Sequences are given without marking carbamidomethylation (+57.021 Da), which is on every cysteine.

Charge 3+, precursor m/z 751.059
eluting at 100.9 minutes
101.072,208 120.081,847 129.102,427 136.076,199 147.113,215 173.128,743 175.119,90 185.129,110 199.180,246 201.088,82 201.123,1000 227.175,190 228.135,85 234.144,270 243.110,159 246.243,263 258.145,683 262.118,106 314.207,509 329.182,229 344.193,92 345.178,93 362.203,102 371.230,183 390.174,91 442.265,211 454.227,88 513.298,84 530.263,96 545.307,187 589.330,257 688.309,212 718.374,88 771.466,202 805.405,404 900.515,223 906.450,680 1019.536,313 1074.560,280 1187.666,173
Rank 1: SGILAAESIFNQLTSENLQSK as its M+1 isotope
Reliability: 0.90
Modifications: none; Formula: C97H160N26O35; Theoretical neutral mass: 2249.1539 Da; Intensity explained: 76%; Species: Homo sapiens
Fragment ions:
101.072,208(imm Q) 120.081,847(imm F) 129.102,427(y1-H2O) 136.076,199(unassigned) 147.113,215(y1) 173.128,743(int(SI-CO)) 175.119,90(unassigned) 185.129,110(int(LA)) 199.180,246(int(IL-CO)) 201.088,82(int(AE)) 201.123,1000(int(SI)) 227.175,190(int(IL)) 228.135,85(int(NL)) 234.144,270(y2) 243.110,159(int(NQ)) 246.243,263(unassigned) 258.145,683(b3) 262.118,106(int(FN)) 314.207,509(unassigned) 329.182,229(int(LQS)) 344.193,92(y3-H2O) 345.178,93(y3-NH3) 362.203,102(y3) 371.230,183(b4) 390.174,91(int(FNQ)) 442.265,211(b5) 454.227,88(unassigned) 513.298,84(b6) 530.263,96(unassigned) 545.307,187(unassigned) 589.330,257(y5) 688.309,212(unassigned) 718.374,88(y6) 771.466,202(unassigned) 805.405,404(y7) 900.515,223(unassigned) 906.450,680(y8) 1019.536,313(y9) 1074.560,280(unassigned) 1187.666,173(unassigned)

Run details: Sample source (organism): Homo sapiens. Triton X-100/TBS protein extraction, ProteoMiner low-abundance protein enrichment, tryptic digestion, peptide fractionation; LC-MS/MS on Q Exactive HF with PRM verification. Conditions of this sample: material: colon tissue; method: LC-MS/MS, Q Exactive HF. Digestion: trypsin. Method used for fragmentation: HCD.